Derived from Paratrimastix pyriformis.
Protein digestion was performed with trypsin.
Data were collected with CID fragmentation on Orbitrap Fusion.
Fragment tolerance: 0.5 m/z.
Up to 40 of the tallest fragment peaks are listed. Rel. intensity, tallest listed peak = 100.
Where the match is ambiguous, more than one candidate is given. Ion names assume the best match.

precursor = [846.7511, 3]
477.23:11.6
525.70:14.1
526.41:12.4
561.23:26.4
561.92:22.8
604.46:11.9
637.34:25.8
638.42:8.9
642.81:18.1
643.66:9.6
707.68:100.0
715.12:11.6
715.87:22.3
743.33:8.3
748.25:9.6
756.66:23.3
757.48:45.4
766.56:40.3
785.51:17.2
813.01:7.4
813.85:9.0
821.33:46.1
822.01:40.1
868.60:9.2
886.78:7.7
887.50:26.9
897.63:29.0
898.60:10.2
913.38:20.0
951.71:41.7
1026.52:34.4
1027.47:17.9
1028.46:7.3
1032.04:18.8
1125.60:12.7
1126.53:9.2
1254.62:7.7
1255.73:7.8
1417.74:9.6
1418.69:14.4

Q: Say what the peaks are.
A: 477.23: y(2) +TK[TMT6plex], 637.34: y(3) +C[Carbamidomethyl], 766.56: y(4) +E, 897.63: y(5) +M, 1026.52: y(6) +E, 1125.60: y(7) +V, 1254.62: y(8) +E, 1417.74: y(9) +Y, 813.85: y(11)++ +HA, 785.51: b(5), 913.38: b(6) +Q, 525.70: b(7)++ +H, 561.23: b(8)++ +A, 642.81: b(9)++ +Y, 707.68: b(10)++ +E, 821.33: b(12)++ +VE, 886.78: b(13)++ +M, 951.71: b(14)++ +E, 868.60: y(12)-H2O++, 898.60: y(5) 13C, 1027.47: y(6) 13C, 1126.53: y(7) 13C

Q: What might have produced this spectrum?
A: [TMT6plex]-VQQAEQHAYEVEMEC[Carbamidomethyl]TK[TMT6plex]
Assignment confidence: firm

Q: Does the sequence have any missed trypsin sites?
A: No site was missed.

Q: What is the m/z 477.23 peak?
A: The m/z 477.23 peak is y(2), meaning the last 2 residues (TK), charge 1+.

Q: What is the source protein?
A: mRNA 5'-phosphatase (PAPYR_3204, A0ABQ8UN10), residues 193 to 209.